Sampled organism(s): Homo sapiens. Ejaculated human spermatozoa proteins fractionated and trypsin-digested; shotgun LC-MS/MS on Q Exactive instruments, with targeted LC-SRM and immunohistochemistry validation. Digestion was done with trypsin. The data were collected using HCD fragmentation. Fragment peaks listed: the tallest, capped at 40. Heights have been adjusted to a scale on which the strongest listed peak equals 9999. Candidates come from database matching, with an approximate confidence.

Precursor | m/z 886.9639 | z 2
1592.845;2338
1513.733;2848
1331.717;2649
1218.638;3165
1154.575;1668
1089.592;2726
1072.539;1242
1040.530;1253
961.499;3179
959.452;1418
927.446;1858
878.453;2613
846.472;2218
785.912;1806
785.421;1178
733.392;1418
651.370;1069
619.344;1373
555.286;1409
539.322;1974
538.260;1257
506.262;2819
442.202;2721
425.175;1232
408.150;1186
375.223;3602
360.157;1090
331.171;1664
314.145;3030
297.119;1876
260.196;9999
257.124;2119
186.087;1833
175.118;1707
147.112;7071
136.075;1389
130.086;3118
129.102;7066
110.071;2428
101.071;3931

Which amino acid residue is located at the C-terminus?
K, that is, lysine.

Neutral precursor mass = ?
1771.913 Da, where the mass equals 2 times (m/z − 1.00728).

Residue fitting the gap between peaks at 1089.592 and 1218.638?
It works out to 129.046, which fits glutamate (E) (residue mass 129.043).

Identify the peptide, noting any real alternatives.
  ANQQLEKDLNLMDIK - 99%

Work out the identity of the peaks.
imm. Q at 101.071, y(1)-H2O at 129.102, y(1)-NH3 at 130.086, y(1) at 147.112, b(2) at 186.087, internal QQ at 257.124, y(2) at 260.196, b(3)-NH3 at 297.119, b(3) at 314.145, internal LMD at 360.157, y(3) at 375.223, b(4)-NH3 at 425.175, b(4) at 442.202, y(4) at 506.262, b(5)-NH3 at 538.260, b(5) at 555.286, y(5) at 619.344, y(6) at 733.392, y(13)-H2O++ at 785.421, y(13)-NH3++ at 785.912, y(7) at 846.472, parent-NH3++ at 878.453, b(8) at 927.446, y(8) at 961.499, b(9) at 1040.530, y(9) at 1089.592, b(10) at 1154.575, y(10) at 1218.638, y(11) at 1331.717, b(13) at 1513.733

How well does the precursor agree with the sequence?
The m/z should be 886.9642 in theory, so the error is -0.3 ppm.